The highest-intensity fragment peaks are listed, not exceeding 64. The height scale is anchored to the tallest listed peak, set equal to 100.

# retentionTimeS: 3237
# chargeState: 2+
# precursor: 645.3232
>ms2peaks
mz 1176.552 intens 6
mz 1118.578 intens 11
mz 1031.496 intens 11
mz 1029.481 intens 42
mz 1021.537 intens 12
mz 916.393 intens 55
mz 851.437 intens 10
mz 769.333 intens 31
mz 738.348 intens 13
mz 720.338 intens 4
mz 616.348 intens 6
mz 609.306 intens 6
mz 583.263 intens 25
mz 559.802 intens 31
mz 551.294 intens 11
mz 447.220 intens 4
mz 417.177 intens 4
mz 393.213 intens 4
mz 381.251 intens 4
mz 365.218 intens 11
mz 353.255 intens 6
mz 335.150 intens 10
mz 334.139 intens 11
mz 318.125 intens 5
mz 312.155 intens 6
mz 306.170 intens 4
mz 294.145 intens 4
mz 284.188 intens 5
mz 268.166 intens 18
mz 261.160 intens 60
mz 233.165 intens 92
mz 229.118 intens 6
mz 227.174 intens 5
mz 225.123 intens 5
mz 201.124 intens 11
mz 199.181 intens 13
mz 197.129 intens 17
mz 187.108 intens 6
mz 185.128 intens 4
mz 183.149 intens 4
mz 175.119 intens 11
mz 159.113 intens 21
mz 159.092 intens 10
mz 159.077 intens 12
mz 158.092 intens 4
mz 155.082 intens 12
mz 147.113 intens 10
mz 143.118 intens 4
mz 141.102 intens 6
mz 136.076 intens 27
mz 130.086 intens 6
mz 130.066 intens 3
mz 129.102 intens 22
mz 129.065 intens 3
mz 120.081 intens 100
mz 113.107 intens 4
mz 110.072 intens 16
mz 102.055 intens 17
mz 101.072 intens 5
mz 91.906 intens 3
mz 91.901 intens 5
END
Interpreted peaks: 175.119: y1, 335.150: y2, 583.263: y4, 769.333: y5, 916.393: y6, 1029.481: y7, 1176.552: y8, 261.160: b2, 158.092: y1-NH3, 318.125: y2-NH3, 233.165: a2, 334.139: internal FE(+57.02), 447.220: internal IFE(+57.02), 120.081: F immonium
Hits: {"LFIFE(+57.02)TFC(+57.02)R": 0.90}
Mods: carbamidomethylation on E5 and carbamidomethylation on C8 | Mass error: +3.4 ppm | Explained intensity: 51%

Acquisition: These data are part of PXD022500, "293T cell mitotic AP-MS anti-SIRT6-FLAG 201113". The biological material was derived from Homo sapiens. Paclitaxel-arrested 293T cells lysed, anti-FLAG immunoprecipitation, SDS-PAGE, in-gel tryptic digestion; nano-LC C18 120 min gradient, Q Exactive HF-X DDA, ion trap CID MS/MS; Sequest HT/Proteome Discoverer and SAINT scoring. Conditions of this sample: strain: HEK293T; material: cells; treatment: paclitaxel (mitotic arrest); time: mitosis; medium: DMEM with 10% fetal bovine serum; extract: anti-FLAG immunoprecipitation, in-gel digest. Proteins were subjected to digestion with trypsin. Note that fragmentation was by HCD.